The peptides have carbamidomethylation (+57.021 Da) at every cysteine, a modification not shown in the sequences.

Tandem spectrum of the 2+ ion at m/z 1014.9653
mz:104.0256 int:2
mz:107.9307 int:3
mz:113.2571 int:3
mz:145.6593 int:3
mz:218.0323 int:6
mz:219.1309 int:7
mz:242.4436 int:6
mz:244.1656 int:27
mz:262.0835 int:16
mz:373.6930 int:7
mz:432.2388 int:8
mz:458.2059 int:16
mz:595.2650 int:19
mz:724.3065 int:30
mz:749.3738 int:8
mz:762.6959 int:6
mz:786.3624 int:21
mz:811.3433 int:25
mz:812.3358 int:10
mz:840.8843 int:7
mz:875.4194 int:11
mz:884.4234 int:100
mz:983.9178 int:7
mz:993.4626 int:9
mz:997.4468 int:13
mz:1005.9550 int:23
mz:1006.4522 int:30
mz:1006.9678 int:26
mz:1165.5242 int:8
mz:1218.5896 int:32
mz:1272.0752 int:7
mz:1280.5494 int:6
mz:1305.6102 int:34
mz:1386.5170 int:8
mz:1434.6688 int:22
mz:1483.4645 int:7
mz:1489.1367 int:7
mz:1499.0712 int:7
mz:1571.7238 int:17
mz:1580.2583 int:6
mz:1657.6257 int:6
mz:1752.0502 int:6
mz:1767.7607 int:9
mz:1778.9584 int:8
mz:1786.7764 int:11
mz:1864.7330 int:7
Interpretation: TCPVHESPSGIDTSETSPK
Estimated probability: 99%
PTMs: only the fixed ones
Molecular formula: C83H133N23O34S
Monoisotopic mass: 2027.9106 Da
Intensity explained: 70%
Bonds covered: 9 of 18
Observed mass: 2027.916 Da
Residues whose order the peaks leave open: T1-C2, P3-V4, P8-I11, T13-E15, T16-S17, P18-K19
Peak labels:
- 244.1656: y(2)
- 432.2388: y(4)
- 749.3738: y(7)
- 1218.5896: y(12)
- 1305.6102: y(13)
- 1434.6688: y(14)
- 1571.7238: y(15)
- 786.3624: y(15)²⁺
- 884.4234: y(17)²⁺
- 262.0835: b(2)
- 458.2059: b(4)
- 595.2650: b(5)
- 724.3065: b(6)
- 811.3433: b(7)
- 1165.5242: b(11)
- 1280.5494: b(12)
- 875.4194: y(17)-H2O²⁺
- 1767.7607: b(17)-H2O
- 1005.9550: precursor-H2O²⁺
- 1006.4522: precursor-NH3²⁺

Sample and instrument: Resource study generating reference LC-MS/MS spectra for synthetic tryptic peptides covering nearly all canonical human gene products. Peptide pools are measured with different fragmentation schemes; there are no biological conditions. Recorded for this sample: run type: standard. MS2 fragmentation method: HCD. The peptides are synthetic standards.